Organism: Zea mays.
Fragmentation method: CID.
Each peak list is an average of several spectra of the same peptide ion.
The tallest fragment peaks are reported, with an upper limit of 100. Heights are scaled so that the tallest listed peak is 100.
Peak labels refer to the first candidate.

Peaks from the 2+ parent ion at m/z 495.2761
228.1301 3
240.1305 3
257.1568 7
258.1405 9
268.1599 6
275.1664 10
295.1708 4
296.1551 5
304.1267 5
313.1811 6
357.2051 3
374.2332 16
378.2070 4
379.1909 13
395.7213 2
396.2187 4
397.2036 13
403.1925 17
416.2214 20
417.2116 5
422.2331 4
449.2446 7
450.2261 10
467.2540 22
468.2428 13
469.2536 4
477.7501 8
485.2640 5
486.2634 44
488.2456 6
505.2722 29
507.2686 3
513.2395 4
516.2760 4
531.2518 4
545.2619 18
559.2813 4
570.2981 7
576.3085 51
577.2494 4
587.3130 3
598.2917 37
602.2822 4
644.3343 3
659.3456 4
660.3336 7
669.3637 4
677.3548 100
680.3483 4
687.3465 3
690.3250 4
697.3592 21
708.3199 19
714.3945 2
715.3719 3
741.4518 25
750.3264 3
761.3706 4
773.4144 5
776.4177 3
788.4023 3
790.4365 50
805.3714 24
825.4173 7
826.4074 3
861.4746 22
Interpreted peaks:
- 228.1301: internal VQ
- 257.1568: y2-H2O
- 258.1405: y2-NH3
- 275.1664: y2
- 295.1708: b3-H2O
- 296.1551: b3-NH3
- 304.1267: internal TAM
- 313.1811: b3
- 357.2051: y3-NH3
- 374.2332: y3
- 395.7213: y7^2+
- 396.2187: b4-H2O
- 397.2036: b4-NH3
- 403.1925: internal TAMV
- 417.2116: internal ITAM
- 422.2331: y8-H2O^2+
- 467.2540: b5-H2O
- 468.2428: b5-NH3
- 469.2536: b5-NH3 isotope
- 485.2640: b5
- 486.2634: prec-H2O^2+
- 488.2456: y4-NH3
- 505.2722: y4
- 559.2813: y5-NH3
- 576.3085: y5
- 598.2917: b6-H2O
- 659.3456: y6-H2O
- 660.3336: y6-NH3
- 677.3548: y6
- 697.3592: b7-H2O
- 715.3719: b7
- 773.4144: y7-NH3
- 790.4365: y7
- 825.4173: b8-H2O
- 826.4074: b8-NH3
- 861.4746: y8
Top hit: QAITAMVQK, probability 0.99
Molecular formula: C42H76N12O13S
Theoretical neutral mass: 988.5376 Da
Intensity explained: 71%
Order taken from the database: Q8-K9